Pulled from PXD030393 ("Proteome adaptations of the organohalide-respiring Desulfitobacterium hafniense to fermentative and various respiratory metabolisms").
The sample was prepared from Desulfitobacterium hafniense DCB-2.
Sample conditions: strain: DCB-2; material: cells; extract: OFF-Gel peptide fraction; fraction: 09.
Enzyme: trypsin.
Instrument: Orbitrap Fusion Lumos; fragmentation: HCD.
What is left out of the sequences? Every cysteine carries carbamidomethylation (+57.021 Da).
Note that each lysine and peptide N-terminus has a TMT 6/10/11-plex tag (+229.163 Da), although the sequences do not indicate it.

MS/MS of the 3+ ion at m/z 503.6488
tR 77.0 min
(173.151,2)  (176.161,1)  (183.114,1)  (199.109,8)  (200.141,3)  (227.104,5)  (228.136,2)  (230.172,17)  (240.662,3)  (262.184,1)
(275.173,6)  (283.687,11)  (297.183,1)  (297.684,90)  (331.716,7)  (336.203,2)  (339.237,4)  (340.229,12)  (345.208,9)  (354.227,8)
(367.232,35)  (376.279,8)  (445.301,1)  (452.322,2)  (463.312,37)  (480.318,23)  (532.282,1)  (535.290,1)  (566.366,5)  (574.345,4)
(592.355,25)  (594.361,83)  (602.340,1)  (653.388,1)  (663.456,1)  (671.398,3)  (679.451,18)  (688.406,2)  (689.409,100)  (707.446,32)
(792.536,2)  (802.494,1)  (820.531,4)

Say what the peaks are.
PE-28 internal = 199.109, IN-28 internal = 200.141, PE internal = 227.104, IN internal = 228.136, tag ion = 230.172, b2(2+) = 240.662, b3(2+) = 297.684, y4-18(2+) = 336.203, a1 = 339.237, y4(2+) = 345.208, b4(2+) = 354.227, b1 = 367.232, y1 = 376.279, y2-18 = 445.301, a2 = 452.322, y2 = 463.312, b2 = 480.318, a3 = 566.366, y3-18 = 574.345, y3 = 592.355, b3 = 594.361, y4-18 = 671.398, a4 = 679.451, y4 = 689.409, b4 = 707.446, a5 = 792.536, y5 = 802.494, b5 = 820.531

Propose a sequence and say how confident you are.
HINIIPESK, 0.99

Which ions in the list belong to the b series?
b1, b2, b3, b4 and b5.

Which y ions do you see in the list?
y1, y2, y3, y4 and y5.

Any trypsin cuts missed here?
Missed cleavages: none.

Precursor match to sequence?
The expected m/z is 503.6449, making the error +7.8 ppm.